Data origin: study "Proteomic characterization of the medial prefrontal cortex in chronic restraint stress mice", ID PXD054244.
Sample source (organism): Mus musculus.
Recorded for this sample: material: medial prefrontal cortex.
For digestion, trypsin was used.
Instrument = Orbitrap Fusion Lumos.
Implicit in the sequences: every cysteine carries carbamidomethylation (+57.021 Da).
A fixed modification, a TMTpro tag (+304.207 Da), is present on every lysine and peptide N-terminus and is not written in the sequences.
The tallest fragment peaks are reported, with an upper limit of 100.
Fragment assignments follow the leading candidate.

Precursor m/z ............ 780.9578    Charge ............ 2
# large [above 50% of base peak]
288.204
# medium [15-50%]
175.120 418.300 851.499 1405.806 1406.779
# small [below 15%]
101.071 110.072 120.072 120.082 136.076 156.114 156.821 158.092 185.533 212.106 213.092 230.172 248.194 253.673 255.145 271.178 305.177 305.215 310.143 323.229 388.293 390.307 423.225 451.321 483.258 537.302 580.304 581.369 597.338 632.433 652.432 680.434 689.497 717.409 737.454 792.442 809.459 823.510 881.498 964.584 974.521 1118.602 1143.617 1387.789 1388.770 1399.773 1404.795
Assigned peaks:
immonium Y: 136.076
y1-NH3: 158.092
y1: 175.120
y2-NH3: 271.178
y2: 288.204
whole tag: 305.215
internal-PPD: 310.143
a1: 390.307
b1: 418.300
internal-LPPD: 423.225
y4-NH3: 483.258
b2: 581.369
y5: 597.338
a3: 652.432
b3: 680.434
b4: 737.454
b5: 851.499
b6: 964.584
y10: 1143.617
Possible peptides:
1. IYVGNLPPDIR - 99%
Modified residues: only the fixed ones
Molecular formula: C66[13C]7H118N16[15N]2O19
Taxon: Mus musculus
Measured neutral mass: 1559.901 Da
Order not fixed by the main ion series: P7-D9